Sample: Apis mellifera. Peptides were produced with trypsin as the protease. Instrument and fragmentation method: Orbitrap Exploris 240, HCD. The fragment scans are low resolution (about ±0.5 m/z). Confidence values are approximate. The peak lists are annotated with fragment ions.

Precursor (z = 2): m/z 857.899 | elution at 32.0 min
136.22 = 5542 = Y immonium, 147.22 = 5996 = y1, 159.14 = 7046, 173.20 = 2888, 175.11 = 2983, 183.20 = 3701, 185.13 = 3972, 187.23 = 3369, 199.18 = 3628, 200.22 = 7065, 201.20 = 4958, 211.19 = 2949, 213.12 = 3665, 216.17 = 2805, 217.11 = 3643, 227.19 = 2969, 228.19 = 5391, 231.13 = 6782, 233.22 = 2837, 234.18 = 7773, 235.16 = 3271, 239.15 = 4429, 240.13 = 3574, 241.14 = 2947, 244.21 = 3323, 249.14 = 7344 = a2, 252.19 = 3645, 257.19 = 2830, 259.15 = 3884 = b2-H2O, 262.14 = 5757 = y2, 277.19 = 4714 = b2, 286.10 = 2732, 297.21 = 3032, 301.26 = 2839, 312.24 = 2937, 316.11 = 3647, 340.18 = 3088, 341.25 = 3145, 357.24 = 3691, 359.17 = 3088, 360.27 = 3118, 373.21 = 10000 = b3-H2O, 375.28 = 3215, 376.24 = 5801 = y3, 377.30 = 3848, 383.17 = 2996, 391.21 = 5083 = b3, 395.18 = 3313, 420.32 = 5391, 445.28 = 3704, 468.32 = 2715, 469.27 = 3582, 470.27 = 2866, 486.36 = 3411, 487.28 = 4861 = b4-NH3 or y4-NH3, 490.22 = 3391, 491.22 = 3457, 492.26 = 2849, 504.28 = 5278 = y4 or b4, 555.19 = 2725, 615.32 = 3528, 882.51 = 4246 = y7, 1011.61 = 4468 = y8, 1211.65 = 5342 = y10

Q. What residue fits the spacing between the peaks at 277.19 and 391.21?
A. The separation is 114.02, consistent with asparagine (N) at residue mass 114.04.

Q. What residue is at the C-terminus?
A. Lysine (K)

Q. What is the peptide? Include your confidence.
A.
#1 EFNLSIESYQQNDK | 99%

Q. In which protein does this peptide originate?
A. Uncharacterized protein LOC725662 isoform X1 (LOC725662, A0A7M7MVK3), residues 1325 to 1338.

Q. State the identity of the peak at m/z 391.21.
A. That peak, m/z 391.21, is b3: the first 3 residues (EFN), charge 1+.

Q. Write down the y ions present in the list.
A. y1, y2, y3, y7, y8 and y10.

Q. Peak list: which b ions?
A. b2 and b3.